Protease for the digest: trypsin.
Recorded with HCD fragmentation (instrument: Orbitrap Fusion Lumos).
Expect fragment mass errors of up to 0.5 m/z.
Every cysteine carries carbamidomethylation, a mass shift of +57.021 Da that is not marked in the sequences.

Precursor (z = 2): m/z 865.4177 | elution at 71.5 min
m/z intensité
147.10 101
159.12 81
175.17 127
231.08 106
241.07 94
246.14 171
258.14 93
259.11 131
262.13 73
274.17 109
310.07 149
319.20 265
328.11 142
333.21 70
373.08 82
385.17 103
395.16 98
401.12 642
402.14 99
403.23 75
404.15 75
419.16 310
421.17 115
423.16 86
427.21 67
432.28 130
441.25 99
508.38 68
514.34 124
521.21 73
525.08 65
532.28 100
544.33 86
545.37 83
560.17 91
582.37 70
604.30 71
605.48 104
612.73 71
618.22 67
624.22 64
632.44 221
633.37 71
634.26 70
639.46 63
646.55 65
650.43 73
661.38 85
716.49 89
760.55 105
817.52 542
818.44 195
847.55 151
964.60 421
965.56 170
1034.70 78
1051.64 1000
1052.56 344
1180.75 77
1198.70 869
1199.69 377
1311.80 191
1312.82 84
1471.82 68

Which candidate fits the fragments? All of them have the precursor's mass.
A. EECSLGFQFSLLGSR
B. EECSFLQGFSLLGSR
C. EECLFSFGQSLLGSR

Candidate C. Number of matched b and y ions: 11 for A, 12 for B and 16 for C.

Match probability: 0.99
Assigned peaks:
- 175.17: y(1)+
- 231.08: a(2)+
- 241.07: b(2)-H2O+
- 259.11: b(2)+
- 262.13: y(2)+
- 319.20: y(3)+
- 401.12: b(3)-H2O+
- 402.14: b(3)-H2O+ 13C
- 419.16: b(3)+
- 432.28: y(4)+
- 514.34: b(4)-H2O+
- 532.28: b(4)+
- 545.37: y(5)+
- 632.44: y(6)+
- 633.37: y(6)+ 13C
- 661.38: b(5)-H2O+
- 760.55: y(7)+
- 817.52: y(8)+
- 818.44: y(8)+ 13C
- 964.60: y(9)+
- 965.56: y(9)+ 13C
- 1034.70: y(10)-NH3+
- 1051.64: y(10)+
- 1052.56: y(10)+ 13C
- 1180.75: y(11)-H2O+
- 1198.70: y(11)+
- 1199.69: y(11)+ 13C
- 1311.80: y(12)+
- 1312.82: y(12)+ 13C
- 1471.82: y(13)+